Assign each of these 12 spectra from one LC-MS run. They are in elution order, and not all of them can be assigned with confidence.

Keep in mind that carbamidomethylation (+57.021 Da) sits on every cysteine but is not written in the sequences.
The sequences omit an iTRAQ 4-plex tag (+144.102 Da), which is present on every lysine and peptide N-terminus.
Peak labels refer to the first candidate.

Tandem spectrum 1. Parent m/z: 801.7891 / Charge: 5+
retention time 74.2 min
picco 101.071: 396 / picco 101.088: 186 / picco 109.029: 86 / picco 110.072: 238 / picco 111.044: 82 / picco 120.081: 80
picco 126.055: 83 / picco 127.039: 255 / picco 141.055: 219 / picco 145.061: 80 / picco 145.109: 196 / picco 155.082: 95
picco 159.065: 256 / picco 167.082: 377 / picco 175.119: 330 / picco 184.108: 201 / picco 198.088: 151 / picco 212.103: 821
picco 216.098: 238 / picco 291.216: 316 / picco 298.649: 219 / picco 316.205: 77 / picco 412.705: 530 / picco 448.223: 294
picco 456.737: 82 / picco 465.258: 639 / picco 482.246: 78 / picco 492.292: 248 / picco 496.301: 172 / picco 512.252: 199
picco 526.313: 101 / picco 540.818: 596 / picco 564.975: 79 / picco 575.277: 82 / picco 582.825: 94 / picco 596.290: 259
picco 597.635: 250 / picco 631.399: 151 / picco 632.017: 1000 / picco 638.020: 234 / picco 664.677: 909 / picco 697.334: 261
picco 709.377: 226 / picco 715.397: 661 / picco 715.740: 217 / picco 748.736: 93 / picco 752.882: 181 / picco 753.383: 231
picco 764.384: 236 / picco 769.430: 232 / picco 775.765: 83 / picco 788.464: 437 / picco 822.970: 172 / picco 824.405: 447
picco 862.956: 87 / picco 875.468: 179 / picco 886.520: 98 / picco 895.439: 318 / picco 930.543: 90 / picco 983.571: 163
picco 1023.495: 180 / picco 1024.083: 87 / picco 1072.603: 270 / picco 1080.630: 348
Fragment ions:
* 175.12 = y1
* 886.52 = y7
* 983.57 = y8
* 492.29 = y8++
* 1080.63 = y9
* 540.82 = y9++
* 482.25 = b3
* 596.29 = b4
* 298.65 = b4++
* 709.38 = b5
* 824.41 = b6
* 412.71 = b6++
* 895.44 = b7
* 448.22 = b7++
* 1023.50 = b8
* 512.25 = b8++
* 788.46 = y13-H3PO4++
* 575.28 = b10-H3PO4++
* 101.07 = Imm-Q
* 110.07 = Imm-H
* 145.11 = cleaved tag
Leading candidate: EHANIDAQS[+79.9663]GSQAPNPSTTISPGKS[+79.9663]PPPAKEAAR at M+1 [0.35] / EHANIDAQSGSQAPNPSTTIS[+79.9663]PGKS[+79.9663]PPPAKEAAR at M+1 [0.25] / EHANIDAQSGS[+79.9663]QAPNPSTTISPGKS[+79.9663]PPPAKEAAR at M+1 [0.10] / EHANIDAQSGSQAPNPS[+79.9663]TTISPGKS[+79.9663]PPPAKEAAR at M+1 [0.05]

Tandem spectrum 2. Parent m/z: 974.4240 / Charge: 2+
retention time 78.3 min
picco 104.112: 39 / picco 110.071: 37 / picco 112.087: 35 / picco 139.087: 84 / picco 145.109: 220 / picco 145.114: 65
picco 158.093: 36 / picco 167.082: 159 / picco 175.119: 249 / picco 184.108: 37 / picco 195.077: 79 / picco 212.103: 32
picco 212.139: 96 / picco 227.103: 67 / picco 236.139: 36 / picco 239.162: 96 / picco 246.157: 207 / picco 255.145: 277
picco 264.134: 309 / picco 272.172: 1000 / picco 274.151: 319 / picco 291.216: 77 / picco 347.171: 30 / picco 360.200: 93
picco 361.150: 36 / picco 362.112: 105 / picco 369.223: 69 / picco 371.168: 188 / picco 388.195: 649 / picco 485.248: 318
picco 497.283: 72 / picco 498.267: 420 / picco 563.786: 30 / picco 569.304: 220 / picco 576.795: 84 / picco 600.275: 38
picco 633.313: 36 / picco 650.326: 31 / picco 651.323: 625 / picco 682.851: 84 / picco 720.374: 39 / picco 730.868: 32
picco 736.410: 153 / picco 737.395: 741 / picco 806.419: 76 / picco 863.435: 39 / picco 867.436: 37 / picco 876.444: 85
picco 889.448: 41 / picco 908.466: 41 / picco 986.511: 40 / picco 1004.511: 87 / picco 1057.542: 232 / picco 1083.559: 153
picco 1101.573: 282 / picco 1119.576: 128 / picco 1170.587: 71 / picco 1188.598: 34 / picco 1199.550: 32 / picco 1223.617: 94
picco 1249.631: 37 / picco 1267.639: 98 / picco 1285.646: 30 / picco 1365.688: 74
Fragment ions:
* 175.12 = y1
* 272.17 = y2
* 498.27 = y4
* 569.30 = y5
* 737.40 = y7
* 274.15 = b1
* 388.20 = b2
* 485.25 = b3
* 863.44 = b7
* 158.09 = y1-NH3
* 255.15 = y2-NH3
* 720.37 = y7-NH3
* 806.42 = y8-H3PO4
* 371.17 = b2-NH3
* 651.32 = b5-H2O
* 246.16 = a1
* 360.20 = a2
* 184.11 = int NP-CO
* 212.10 = int NP
* 227.10 = int PQ[+0.9840]
* 112.09 = Imm-R-NH3
* 145.11 = cleaved tag
Leading candidate: ENPPSPPT[+79.9663]S[+79.9663]PAAPQ[+0.9840]PR [0.80]

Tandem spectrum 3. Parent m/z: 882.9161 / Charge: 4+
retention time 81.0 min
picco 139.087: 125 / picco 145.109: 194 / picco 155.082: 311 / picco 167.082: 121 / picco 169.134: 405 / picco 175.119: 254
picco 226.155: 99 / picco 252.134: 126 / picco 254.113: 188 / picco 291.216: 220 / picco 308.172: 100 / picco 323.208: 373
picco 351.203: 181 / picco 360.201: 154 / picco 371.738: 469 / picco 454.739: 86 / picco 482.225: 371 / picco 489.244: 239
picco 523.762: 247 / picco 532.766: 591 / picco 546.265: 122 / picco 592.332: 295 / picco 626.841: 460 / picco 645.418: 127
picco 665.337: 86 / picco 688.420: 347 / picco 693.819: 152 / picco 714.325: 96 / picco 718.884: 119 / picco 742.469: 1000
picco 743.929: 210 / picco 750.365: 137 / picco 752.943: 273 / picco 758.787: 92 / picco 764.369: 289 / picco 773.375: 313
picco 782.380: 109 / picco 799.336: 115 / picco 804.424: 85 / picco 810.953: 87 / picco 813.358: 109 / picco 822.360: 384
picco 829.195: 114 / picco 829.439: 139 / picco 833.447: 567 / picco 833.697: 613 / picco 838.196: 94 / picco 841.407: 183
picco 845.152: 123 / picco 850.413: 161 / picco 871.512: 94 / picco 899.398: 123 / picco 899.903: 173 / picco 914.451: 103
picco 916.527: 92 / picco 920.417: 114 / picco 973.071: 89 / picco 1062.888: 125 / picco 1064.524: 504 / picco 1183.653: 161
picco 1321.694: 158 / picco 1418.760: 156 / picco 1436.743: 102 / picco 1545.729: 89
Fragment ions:
* 175.12 = y1
* 645.42 = y4
* 323.21 = y4++
* 742.47 = y5
* 371.74 = y5++
* 871.51 = y6
* 1183.65 = y9
* 592.33 = y9++
* 308.17 = b1
* 665.34 = b6
* 454.74 = b8++
* 714.33 = b13++
* 822.36 = b15++
* 899.40 = b17++
* 626.84 = y10-H3PO4++
* 718.88 = y12-H3PO4++
* 489.24 = b9-H2O++
* 1064.52 = b10-H3PO4
* 532.77 = b10-H3PO4++
* 1545.73 = b15-H3PO4
* 773.38 = b15-H3PO4++
* 813.36 = b15-H2O++
* 850.41 = b17-H3PO4++
* 155.08 = int PG
* 252.13 = int PGP
* 351.20 = int PGPV
* 482.23 = int PPATD
* 145.11 = cleaved tag
* 899.90 = b17++ M+1
Leading candidate: YGGSVGSRSS[+79.9663]PPATDPGPVPSS[+79.9663]PSQEPPTKR at M+1 [0.45] / YGGSVGSRS[+79.9663]SPPATDPGPVPSS[+79.9663]PSQEPPTKR at M+1 [0.30]

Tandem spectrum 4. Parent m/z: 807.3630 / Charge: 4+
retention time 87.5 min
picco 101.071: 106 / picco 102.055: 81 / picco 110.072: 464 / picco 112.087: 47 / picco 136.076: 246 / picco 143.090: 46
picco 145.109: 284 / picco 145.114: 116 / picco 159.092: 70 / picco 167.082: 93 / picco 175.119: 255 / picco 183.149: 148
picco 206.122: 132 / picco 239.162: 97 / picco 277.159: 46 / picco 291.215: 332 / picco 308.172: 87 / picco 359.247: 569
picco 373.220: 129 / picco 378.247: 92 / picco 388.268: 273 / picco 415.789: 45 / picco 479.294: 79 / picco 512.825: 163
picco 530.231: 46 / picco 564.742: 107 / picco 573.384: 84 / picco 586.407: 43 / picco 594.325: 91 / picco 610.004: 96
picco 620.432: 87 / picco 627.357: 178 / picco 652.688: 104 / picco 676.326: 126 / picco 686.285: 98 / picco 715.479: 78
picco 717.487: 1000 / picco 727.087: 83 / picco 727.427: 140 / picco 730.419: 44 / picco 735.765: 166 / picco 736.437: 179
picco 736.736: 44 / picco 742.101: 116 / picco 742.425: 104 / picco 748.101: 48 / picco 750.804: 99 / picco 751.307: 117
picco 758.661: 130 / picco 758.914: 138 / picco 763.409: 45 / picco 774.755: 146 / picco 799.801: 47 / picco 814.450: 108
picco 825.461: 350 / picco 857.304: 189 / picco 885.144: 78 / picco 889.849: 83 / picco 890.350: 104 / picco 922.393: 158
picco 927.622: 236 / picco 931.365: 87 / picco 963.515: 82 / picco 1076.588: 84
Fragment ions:
* 291.22 = y1
* 620.43 = y3
* 717.49 = y4
* 359.25 = y4++
* 415.79 = y5++
* 927.62 = y6
* 373.22 = b2
* 676.33 = b5
* 922.39 = b7
* 530.23 = b8++
* 857.30 = b13++
* 564.74 = b9-H3PO4++
* 686.29 = b11-H3PO4++
* 750.80 = b12-H3PO4++
* 889.85 = b14-H3PO4++
* 102.06 = Imm-E
* 110.07 = Imm-H
* 136.08 = Imm-Y
* 145.11 = cleaved tag
* 751.31 = b12-H3PO4++ M+1
* 890.35 = b14-H3PO4++ M+1
Leading candidate: LDSSEMDHS[+79.9663]ENEDYTM[+15.9949]SSPLPGKK at M+1 [0.99]

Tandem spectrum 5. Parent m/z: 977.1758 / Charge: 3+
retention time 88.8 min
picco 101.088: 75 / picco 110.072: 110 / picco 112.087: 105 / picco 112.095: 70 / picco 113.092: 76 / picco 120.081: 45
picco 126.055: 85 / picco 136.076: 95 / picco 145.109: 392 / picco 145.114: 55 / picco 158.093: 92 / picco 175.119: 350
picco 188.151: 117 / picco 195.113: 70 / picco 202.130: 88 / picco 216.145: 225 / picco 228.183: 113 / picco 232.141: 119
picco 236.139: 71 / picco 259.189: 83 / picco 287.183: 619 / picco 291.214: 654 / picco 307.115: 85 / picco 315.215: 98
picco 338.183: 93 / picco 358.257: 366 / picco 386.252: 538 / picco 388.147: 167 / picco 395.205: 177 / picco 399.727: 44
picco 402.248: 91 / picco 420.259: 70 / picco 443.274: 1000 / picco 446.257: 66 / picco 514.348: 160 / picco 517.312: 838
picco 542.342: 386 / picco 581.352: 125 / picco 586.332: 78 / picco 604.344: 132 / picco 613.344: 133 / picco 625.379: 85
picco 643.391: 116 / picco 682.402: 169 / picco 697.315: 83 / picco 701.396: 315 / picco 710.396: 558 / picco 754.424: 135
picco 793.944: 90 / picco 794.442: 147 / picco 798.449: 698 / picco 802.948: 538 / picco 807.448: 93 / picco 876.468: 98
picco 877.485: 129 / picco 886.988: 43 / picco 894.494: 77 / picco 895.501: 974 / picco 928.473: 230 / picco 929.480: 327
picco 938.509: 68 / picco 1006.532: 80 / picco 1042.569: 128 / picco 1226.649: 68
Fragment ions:
* 291.21 = y1
* 420.26 = y2
* 517.31 = y3
* 604.34 = y4
* 701.40 = y5
* 798.45 = y6
* 399.73 = y6++
* 895.50 = y7
* 754.42 = y11++
* 802.95 = y12++
* 216.15 = b1
* 287.18 = b2
* 386.25 = b3
* 443.27 = b4
* 542.34 = b5
* 643.39 = b6
* 929.48 = b9
* 1042.57 = b10
* 402.25 = y2-H2O
* 586.33 = y4-H2O
* 877.49 = y7-H2O
* 1006.53 = y8-H2O
* 793.94 = y12-H2O++
* 794.44 = y12-NH3++
* 625.38 = b6-H2O
* 682.40 = b7-H2O
* 1226.65 = b12-H3PO4
* 188.15 = a1
* 259.19 = a2
* 358.26 = a3
* 514.35 = a5
* 195.11 = int PP
* 388.15 = int TGND
* 581.35 = int PPNK
* 613.34 = int PNKE
* 710.40 = int PPNKE
* 807.45 = int PPNKEP
* 145.11 = cleaved tag
Leading candidate: AAVGVTGNDITT[+79.9663]PPNKEPPPSPEK at M+1 [0.80] / AAVGVTGNDIT[+79.9663]TPPNKEPPPSPEK at M+1 [0.20]

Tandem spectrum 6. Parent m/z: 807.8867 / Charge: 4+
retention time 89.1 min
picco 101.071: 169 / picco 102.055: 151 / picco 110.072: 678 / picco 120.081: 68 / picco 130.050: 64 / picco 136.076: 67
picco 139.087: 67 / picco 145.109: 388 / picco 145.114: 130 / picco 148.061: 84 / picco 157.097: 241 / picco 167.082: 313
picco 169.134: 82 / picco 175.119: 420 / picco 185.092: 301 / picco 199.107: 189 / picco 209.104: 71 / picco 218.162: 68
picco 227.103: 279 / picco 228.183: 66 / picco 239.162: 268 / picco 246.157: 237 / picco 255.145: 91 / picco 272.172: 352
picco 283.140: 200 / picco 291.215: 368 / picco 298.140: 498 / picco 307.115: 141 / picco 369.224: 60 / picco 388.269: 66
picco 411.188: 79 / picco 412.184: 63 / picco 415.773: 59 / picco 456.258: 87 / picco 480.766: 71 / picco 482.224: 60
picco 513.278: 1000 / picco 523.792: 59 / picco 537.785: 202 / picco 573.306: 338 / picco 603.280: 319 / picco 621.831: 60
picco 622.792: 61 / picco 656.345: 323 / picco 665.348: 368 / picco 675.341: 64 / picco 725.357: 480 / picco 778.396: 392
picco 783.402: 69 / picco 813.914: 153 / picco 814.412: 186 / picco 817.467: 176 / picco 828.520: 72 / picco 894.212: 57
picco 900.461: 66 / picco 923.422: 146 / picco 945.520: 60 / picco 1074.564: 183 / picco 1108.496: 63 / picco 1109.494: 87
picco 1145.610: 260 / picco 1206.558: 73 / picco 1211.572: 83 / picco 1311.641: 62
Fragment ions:
* 175.12 = y1
* 272.17 = y2
* 456.26 = y4
* 513.28 = y5
* 725.36 = y7
* 246.16 = b1
* 817.47 = b5
* 945.52 = b6
* 1074.56 = b7
* 537.79 = b7++
* 1145.61 = b8
* 573.31 = b8++
* 621.83 = b9++
* 665.35 = b10++
* 778.40 = b12++
* 813.91 = b13++
* 255.15 = y2-NH3
* 923.42 = y9-H3PO4
* 1108.50 = y11-H3PO4
* 603.28 = y12-H3PO4++
* 656.35 = b10-H2O++
* 218.16 = a1
* 157.10 = int PS-CO
* 167.08 = int PS-H2O
* 185.09 = int PS
* 199.11 = int PE-CO
* 227.10 = int PE
* 283.14 = int PGQ
* 298.14 = int EAP
* 411.19 = int PSPE
* 412.18 = int PGQE
* 482.22 = int PSPEA
* 101.07 = Imm-Q
* 102.06 = Imm-E
* 145.11 = cleaved tag
* 814.41 = b13++ M+1
* 1109.49 = y11-H3PO4 M+1
Leading candidate: TPSKDQEAPSPEALPSPGQES[+79.9663]PDGPSPR at M+2 [0.98]

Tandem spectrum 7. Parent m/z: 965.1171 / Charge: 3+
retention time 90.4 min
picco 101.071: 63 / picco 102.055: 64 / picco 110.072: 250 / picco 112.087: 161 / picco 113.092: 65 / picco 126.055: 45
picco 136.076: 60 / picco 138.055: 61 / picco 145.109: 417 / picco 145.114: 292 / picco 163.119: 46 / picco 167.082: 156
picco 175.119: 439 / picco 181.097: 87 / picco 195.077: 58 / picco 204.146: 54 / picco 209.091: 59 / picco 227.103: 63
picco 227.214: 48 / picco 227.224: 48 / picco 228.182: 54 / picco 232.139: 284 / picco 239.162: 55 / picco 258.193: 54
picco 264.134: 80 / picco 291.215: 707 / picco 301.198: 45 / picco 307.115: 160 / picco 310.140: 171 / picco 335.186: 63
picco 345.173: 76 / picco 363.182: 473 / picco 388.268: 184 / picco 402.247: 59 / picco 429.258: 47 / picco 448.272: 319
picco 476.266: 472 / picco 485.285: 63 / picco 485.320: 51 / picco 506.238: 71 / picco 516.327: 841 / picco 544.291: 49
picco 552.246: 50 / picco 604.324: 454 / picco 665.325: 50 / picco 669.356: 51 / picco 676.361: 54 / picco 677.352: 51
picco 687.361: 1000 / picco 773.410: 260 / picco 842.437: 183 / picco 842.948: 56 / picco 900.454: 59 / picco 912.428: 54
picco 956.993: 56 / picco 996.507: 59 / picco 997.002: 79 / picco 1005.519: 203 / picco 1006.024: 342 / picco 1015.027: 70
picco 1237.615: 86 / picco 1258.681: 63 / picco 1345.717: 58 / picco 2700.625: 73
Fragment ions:
* 291.22 = y1
* 516.33 = y3
* 676.36 = y4
* 773.41 = y5
* 232.14 = b1
* 363.18 = b2
* 476.27 = b3
* 604.32 = b4
* 402.25 = y2-NH3
* 842.44 = y6-H3PO4
* 1258.68 = y9-H3PO4
* 1345.72 = y10-H3PO4
* 956.99 = y15-H3PO4++
* 1005.52 = y16-H3PO4++
* 345.17 = b2-H2O
* 687.36 = b5-H3PO4
* 204.15 = a1
* 335.19 = a2
* 448.27 = a3
* 310.14 = int PPD
* 665.33 = int PPDQNL
* 101.07 = Imm-Q
* 145.11 = cleaved tag
* 1006.02 = y16-H3PO4++ M+1
Leading candidate: SMLQT[+79.9663]PPDQNLSGSKS[+79.9663]PCPQK at M+1 [0.95]

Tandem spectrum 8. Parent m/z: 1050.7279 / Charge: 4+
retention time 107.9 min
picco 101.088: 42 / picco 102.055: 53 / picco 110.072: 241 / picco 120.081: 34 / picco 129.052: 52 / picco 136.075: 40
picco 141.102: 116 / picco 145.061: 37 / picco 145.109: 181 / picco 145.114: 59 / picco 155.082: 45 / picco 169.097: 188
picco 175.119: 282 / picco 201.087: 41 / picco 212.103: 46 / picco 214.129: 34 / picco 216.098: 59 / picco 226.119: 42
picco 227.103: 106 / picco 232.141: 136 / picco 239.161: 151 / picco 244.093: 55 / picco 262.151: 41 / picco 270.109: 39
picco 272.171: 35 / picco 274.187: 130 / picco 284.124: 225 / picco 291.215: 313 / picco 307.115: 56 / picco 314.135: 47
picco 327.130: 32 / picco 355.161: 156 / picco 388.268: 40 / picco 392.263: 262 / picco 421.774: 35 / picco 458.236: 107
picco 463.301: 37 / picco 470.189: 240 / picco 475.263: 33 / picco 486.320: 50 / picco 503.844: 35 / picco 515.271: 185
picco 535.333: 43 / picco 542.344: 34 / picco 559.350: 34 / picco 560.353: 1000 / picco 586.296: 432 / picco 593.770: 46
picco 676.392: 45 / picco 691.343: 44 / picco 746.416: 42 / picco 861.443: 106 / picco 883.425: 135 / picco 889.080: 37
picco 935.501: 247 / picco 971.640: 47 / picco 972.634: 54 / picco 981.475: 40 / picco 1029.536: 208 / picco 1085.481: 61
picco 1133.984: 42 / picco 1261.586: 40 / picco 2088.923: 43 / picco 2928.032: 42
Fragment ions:
* 291.22 = y1
* 392.26 = y2
* 463.30 = y3
* 560.35 = y4
* 746.42 = y6
* 861.44 = y7
* 1029.54 = y9
* 515.27 = y9++
* 232.14 = b1
* 458.24 = b3
* 586.30 = b4
* 883.43 = b7
* 1085.48 = b9
* 274.19 = y1-NH3
* 542.34 = y4-H2O
* 141.10 = int PA-CO
* 145.06 = int SG
* 155.08 = int GP
* 169.10 = int PA
* 201.09 = int AE
* 226.12 = int QP
* 227.10 = int PE
* 244.09 = int AGD
* 270.11 = int GDP
* 284.12 = int DPA
* 314.14 = int DTP
* 355.16 = int PEQ
* 470.19 = int PADAD
* 102.06 = Imm-E
* 110.07 = Imm-H
* 145.11 = cleaved tag
Leading candidate: SPEQPAESDTPSELELSGHGPAAEAS[+79.9663]GAAGDPADADPATK at M+1 [0.30] / SPEQPAESDTPSELELS[+79.9663]GHGPAAEASGAAGDPADADPATK at M+1 [0.25] / SPEQPAESDTPS[+79.9663]ELELSGHGPAAEASGAAGDPADADPATK at M+1 [0.20] / SPEQPAESDT[+79.9663]PSELELSGHGPAAEASGAAGDPADADPATK at M+1 [0.10]

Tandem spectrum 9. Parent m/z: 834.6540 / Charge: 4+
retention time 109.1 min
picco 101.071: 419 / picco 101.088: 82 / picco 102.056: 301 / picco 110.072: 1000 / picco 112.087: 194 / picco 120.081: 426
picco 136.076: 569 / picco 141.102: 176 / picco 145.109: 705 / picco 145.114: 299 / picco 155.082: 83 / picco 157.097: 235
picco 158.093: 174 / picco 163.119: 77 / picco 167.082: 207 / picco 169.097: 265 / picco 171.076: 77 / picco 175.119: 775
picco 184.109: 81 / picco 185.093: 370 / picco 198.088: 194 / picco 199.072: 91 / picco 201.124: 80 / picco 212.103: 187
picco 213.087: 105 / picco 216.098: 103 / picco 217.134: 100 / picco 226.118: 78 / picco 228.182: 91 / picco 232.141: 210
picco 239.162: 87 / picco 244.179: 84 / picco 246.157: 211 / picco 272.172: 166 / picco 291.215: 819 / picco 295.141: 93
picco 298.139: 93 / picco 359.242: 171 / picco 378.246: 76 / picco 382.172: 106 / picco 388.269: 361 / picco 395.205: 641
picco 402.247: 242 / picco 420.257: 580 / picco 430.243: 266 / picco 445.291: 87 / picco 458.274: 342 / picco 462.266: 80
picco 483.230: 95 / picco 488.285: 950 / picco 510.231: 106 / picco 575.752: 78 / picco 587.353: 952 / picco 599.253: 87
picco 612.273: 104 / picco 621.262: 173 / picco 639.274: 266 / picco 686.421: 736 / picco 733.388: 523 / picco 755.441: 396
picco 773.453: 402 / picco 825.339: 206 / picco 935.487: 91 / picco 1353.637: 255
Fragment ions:
* 291.22 = y1
* 420.26 = y2
* 733.39 = y5
* 246.16 = b1
* 359.24 = b2
* 488.29 = b3
* 587.35 = b4
* 686.42 = b5
* 773.45 = b6
* 402.25 = y2-H2O
* 1353.64 = y10-H3PO4
* 755.44 = b6-H2O
* 157.10 = int SP-CO
* 167.08 = int SP-H2O
* 185.09 = int SP
* 198.09 = int SQ-H2O
* 201.12 = int VT
* 216.10 = int SQ
* 101.07 = Imm-Q
* 102.06 = Imm-E
* 110.07 = Imm-H
* 136.08 = Imm-Y
* 145.11 = cleaved tag
Leading candidate: TLEVVSPSQSVTGSAGHTPYYQS[+79.9663]PTDEK at M+2 [0.60] / TLEVVSPS[+79.9663]QSVTGSAGHTPYYQSPTDEK at M+2 [0.05] / TLEVVSPSQS[+79.9663]VTGSAGHTPYYQSPTDEK at M+2 [0.05] / TLEVVSPSQSVTGSAGHT[+79.9663]PYYQSPTDEK at M+2 [0.05]

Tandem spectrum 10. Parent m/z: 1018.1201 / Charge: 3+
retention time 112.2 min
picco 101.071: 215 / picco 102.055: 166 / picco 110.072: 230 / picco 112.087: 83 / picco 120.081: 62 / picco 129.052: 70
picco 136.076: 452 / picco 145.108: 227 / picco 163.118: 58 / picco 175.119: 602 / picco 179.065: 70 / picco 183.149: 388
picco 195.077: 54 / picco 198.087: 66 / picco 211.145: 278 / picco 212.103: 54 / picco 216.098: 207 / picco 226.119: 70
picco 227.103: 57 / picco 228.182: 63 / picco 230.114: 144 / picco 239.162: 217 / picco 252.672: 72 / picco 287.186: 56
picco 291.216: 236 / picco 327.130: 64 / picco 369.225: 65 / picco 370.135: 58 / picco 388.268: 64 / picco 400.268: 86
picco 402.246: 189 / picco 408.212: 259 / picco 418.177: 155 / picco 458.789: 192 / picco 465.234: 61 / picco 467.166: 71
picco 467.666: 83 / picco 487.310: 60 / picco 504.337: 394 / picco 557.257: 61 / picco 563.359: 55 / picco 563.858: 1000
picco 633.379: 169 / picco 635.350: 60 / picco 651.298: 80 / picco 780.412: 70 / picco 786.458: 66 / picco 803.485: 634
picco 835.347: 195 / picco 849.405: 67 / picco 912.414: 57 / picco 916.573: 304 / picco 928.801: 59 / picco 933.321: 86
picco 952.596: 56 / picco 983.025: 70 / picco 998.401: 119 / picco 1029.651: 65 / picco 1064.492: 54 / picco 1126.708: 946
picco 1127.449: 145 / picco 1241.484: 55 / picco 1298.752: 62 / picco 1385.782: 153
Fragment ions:
* 175.12 = y1
* 504.34 = y3
* 252.67 = y3++
* 633.38 = y4
* 803.49 = y6
* 402.25 = y6++
* 916.57 = y7
* 458.79 = y7++
* 1029.65 = y8
* 1126.71 = y9
* 563.86 = y9++
* 1298.75 = y11
* 1385.78 = y12
* 487.31 = y3-NH3
* 786.46 = y6-NH3
* 408.21 = b3-H3PO4
* 465.23 = b4-H3PO4
* 651.30 = b6-H3PO4
* 933.32 = b8-H3PO4
* 467.17 = b8-H3PO4++
* 183.15 = int PL-CO
* 198.09 = int NT-H2O
* 211.15 = int PL
* 212.10 = int TQ-H2O
* 216.10 = int NT
* 230.11 = int TQ
* 101.07 = Imm-Q
* 102.06 = Imm-E
* 110.07 = Imm-H
* 112.09 = Imm-R-NH3
* 136.08 = Imm-Y
* 145.11 = cleaved tag
* 467.67 = b8-H3PO4++ M+1
Leading candidate: HGS[+79.9663]GADS[+79.9663]DYENTQSGDPLLGLEGKR at M+1 [0.85] / HGS[+79.9663]GADSDY[+79.9663]ENTQSGDPLLGLEGKR at M+1 [0.10]

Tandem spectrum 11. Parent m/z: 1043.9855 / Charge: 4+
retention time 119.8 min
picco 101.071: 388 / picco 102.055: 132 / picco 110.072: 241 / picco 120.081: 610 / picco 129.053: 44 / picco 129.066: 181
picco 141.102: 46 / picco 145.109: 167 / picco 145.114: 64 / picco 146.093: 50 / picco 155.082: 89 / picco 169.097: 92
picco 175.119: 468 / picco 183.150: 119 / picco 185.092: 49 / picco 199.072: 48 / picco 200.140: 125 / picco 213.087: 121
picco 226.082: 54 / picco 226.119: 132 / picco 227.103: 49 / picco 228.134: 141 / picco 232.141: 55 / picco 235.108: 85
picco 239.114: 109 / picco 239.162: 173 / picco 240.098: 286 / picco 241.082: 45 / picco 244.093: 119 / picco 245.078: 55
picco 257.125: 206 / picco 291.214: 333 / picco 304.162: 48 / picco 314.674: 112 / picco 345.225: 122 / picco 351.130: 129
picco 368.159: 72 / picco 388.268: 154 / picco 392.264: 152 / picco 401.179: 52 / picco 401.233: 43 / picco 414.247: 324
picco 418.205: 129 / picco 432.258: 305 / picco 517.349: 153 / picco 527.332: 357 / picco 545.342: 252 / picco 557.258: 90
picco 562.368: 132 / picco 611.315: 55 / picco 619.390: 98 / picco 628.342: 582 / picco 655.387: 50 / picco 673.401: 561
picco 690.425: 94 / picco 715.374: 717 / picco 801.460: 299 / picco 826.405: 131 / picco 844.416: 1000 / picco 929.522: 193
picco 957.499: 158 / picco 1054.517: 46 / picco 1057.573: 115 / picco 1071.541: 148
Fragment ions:
* 175.12 = y1
* 304.16 = y2
* 418.21 = y3
* 628.34 = y5
* 314.67 = y5++
* 715.37 = y6
* 844.42 = y7
* 957.50 = y8
* 1071.54 = y9
* 232.14 = b1
* 345.23 = b2
* 432.26 = b3
* 545.34 = b4
* 673.40 = b5
* 801.46 = b6
* 929.52 = b7
* 1057.57 = b8
* 401.18 = y3-NH3
* 611.32 = y5-NH3
* 826.41 = y7-H2O
* 1054.52 = y9-NH3
* 414.25 = b3-H2O
* 527.33 = b4-H2O
* 655.39 = b5-H2O
* 517.35 = a4
* 185.09 = int SP
* 200.14 = int NI-CO
* 228.13 = int NI
* 244.09 = int QD
* 257.13 = int QQ
* 101.07 = Imm-Q
* 102.06 = Imm-E
* 120.08 = Imm-F
* 145.11 = cleaved tag
Leading candidate: SLSLQQQQQDGDN[+0.9840]GDSSKSTETSDFENIESPLNER [0.70] / SLSLQQQQQDGDNGDSSKSTETSDFENIESPLNER at M+1 [0.15]

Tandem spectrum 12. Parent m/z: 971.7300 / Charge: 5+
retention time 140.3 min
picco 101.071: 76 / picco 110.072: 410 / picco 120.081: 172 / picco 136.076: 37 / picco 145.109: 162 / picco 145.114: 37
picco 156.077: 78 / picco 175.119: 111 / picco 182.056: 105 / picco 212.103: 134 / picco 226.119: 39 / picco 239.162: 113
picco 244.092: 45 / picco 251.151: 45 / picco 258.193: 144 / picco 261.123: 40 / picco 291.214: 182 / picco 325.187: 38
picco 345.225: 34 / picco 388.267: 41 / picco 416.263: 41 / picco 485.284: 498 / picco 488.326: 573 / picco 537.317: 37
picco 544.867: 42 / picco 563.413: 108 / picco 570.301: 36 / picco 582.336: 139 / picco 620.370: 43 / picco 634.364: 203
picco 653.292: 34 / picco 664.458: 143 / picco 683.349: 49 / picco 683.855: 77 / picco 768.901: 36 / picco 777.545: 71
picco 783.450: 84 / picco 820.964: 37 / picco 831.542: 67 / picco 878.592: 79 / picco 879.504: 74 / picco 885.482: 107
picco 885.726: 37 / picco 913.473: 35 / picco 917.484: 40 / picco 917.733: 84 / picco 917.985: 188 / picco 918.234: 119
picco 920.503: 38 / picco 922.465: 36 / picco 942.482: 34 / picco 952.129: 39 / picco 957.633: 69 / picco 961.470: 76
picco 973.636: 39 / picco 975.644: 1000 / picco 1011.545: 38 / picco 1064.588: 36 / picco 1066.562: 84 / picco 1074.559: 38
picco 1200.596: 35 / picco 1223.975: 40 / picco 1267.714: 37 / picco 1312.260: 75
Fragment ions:
* 291.21 = y1
* 563.41 = y2
* 664.46 = y3
* 777.55 = y4
* 878.59 = y5
* 975.64 = y6
* 488.33 = y6++
* 544.87 = y7++
* 1312.26 = y20++
* 258.19 = b1
* 345.23 = b2
* 416.26 = b3
* 683.35 = b10++
* 957.63 = y6-H2O
* 485.28 = b4-H3PO4
* 582.34 = b5-H3PO4
* 1267.71 = b10-H3PO4
* 634.36 = b10-H3PO4++
* 820.96 = b13-H3PO4++
* 885.48 = b14-H3PO4++
* 1066.56 = b17-H3PO4++
* 388.27 = a3
* 212.10 = int PN
* 226.12 = int PQ
* 244.09 = int NE
* 251.15 = int LH
* 261.12 = int PY
* 325.19 = int PNL
* 783.45 = int PQEVGK
* 101.07 = Imm-Q
* 110.07 = Imm-H
* 120.08 = Imm-F
* 136.08 = Imm-Y
* 145.11 = cleaved tag
* 683.86 = b10++ M+1
Leading candidate: LSAS[+79.9663]PQEVGKPYLESFQPNLHITKDAASNEIPTLTKK at M+2 [0.85]

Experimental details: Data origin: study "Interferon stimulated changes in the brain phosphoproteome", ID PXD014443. The sample was prepared from Mus musculus. Urea/thiourea lysis, reduction/alkylation, trypsin digestion, 4-plex iTRAQ labelling, phosphopeptide enrichment into single, multi and non-phosphorylated pools, offline HILIC fractionation (10 fractions), DDA on Q Exactive Plus. Experimental condition: material: primary astrocytes; extract: singly phosphorylated peptides; fraction: 2. Protease used: trypsin.